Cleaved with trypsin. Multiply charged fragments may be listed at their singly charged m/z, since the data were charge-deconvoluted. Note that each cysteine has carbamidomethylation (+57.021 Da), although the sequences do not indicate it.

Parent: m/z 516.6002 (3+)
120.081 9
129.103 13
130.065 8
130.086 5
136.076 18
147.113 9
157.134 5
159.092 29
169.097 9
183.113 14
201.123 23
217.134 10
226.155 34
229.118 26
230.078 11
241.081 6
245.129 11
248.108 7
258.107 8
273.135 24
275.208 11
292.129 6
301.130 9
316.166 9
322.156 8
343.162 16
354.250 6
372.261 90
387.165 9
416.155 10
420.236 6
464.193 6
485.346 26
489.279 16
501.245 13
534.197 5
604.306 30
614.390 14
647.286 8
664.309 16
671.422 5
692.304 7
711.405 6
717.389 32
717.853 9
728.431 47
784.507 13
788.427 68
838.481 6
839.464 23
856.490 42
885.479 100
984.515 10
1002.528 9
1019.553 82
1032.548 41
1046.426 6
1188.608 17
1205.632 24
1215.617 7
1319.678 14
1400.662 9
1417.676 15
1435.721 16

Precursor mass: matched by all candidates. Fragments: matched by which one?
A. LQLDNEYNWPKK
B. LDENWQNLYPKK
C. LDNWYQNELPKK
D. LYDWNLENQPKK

C; LDNWYQNELPKK. Count the b and y ions that match: 4 for A, 6 for B, 14 for C and 6 for D.

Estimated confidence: 99%
Peak labels: y1 (147.113); y2 (275.208); y3 (372.261); y4 (485.346); y5 (614.390); y6 (728.431); y7 (856.490); y8 (1019.553); y9 (1205.632); y10 (1319.678); y11++ (717.853); b2 (229.118); b3 (343.162); b5 (692.304); y1-H2O (129.103); y1-NH3 (130.086); y3-H2O (354.250); y6-NH3 (711.405); y7-H2O (838.481); y7-NH3 (839.464); y7-NH3++ (420.236); y8-NH3 (1002.528); y9-NH3 (1188.608); y11-NH3 (1417.676); b8-NH3 (1046.426); a2 (201.123); a5 (664.309); internal PK (226.155); internal DN (230.078); internal NW-CO (273.135); internal YQ (292.129); internal NW (301.130); internal DNW (416.155); internal NWY (464.193); imm(Y) (136.076); imm(W) (159.092)